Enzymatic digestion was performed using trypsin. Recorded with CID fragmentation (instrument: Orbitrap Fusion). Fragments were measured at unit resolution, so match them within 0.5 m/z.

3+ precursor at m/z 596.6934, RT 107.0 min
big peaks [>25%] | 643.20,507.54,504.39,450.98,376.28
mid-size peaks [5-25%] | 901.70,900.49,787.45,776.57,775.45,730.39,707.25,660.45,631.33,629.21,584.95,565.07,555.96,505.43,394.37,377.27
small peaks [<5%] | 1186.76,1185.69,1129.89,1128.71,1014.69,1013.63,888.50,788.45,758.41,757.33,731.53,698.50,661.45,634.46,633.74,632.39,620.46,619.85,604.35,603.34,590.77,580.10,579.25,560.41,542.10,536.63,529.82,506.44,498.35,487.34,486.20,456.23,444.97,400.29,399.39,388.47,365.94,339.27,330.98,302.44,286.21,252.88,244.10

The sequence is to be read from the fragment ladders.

Precursor neutral mass is 1787.058 Da (m/z 596.6934, charge state 3+).

The y-ion series, read from the C-terminus, with a start of 19.018 (water plus a proton):
y1 376.28: +357.26 = K(+229.16)
y2 504.39: +128.11 = Q
y? 660.45: +156.06 = tentatively R, or G + V, order unknown
y? 775.45: +115.00 = D
Intact peptide (MH+) less the final y ion: 1012.62 = a stretch that the mass alone does not identify

b ladder, starting at 1.007 for a proton, read from the N-terminus:
b? 631.33: +630.32 = a stretch that the mass alone does not identify
b? 730.39: +99.06 = V
b? 787.45: +57.06 = G
b? 900.49: +113.04 = L/I
b? 1013.63: +113.14 = L/I
b? 1185.69: +172.06 = tentatively A + T, or D + G, order unknown
Step from the final b ion to the whole peptide (MH+ - H2O): 584.37 = a stretch that the mass alone does not identify

b 1185.69 plus y 660.45 differs from the neutral mass plus two protons by 57.07 = G
b 1185.69 plus y 504.39 differs from the neutral mass plus two protons by 98.99 = V

Combined: [630.32]VGLLDGVQK[+229.1629]. These steps give only the mass of each gap. L = Leu or Ile.

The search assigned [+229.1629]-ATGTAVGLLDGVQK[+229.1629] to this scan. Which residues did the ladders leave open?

630.32 = [+229.1629]-ATGTA (calculated 630.354)
Peptide mass: 1787.056 Da (calculated).

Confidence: 0.99
Fragment annotation: y1 (376.28), y1 M+1 (377.27), y5++ (388.47), b7++ (394.37), y6++ (444.97), b8++ (450.98), y2-NH3 (487.34), b9-H2O++ (498.35), y2 (504.39), y2 M+1 (505.43), b9++ (507.54), b10-H2O++ (555.96), b10++ (565.07), prec-H2O+++ (590.77), b5 (631.33), b5 M+1 (632.39), b12++ (643.20), y4 (660.45), y4 M+1 (661.45), b6 (730.39), b6 M+1 (731.53), y5 (775.45), y5 M+1 (776.57), b7 (787.45), b7 M+1 (788.45), b8 (900.49), b9 (1013.63), b9 M+1 (1014.69), b11 (1185.69)